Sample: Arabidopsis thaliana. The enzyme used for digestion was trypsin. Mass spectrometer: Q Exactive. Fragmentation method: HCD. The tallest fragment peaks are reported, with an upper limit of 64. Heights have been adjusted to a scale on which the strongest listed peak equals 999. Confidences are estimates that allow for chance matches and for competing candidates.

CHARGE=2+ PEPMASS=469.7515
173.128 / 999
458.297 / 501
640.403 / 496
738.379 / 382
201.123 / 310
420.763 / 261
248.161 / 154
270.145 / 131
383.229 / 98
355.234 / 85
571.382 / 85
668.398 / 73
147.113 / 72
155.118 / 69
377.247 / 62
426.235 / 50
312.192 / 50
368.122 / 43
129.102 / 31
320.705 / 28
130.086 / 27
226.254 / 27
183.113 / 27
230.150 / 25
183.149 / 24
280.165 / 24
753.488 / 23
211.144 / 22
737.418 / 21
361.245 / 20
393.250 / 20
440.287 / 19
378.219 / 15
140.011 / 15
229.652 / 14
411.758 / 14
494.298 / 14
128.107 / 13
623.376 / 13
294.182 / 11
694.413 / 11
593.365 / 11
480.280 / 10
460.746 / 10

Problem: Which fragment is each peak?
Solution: 129.102 -> y1-H2O+, 130.086 -> y1-NH3+, 147.113 -> y1+, 173.128 -> a2+, 183.113 -> b2-H2O+, 183.149 -> int IP-CO, 201.123 -> b2+, 211.144 -> int IP, 229.652 -> y4++, 230.150 -> y2-H2O+, 248.161 -> y2+, 270.145 -> b3-H3PO4+, 294.182 -> int PIT-H2O, 312.192 -> int PIT, 320.705 -> y6-H3PO4++, 361.245 -> y3+, 368.122 -> b3+, 377.247 -> y7-H3PO4++, 383.229 -> b4-H3PO4+, 420.763 -> precursor-H3PO4++, 426.235 -> y7++, 440.287 -> y4-H2O+, 458.297 -> y4+, 460.746 -> precursor-H2O++, 480.280 -> b5-H3PO4+, 571.382 -> y5+, 593.365 -> b6-H3PO4+, 640.403 -> y6-H3PO4+, 694.413 -> b7-H3PO4+, 738.379 -> y6+, 753.488 -> y7-H3PO4+

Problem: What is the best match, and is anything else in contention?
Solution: SLS(+79.97)IPITK (prob. 99%)

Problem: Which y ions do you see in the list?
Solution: y1, y2, y3, y4, y5, y6 and y7.

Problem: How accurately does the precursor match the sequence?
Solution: theoretical_mz=469.7516; error=-0.1 ppm.

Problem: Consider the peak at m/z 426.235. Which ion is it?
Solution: That's y7++ at m/z 426.235, in other words the last 7 residues (LSIPITK), charge 2+.

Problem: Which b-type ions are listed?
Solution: b2 and b3.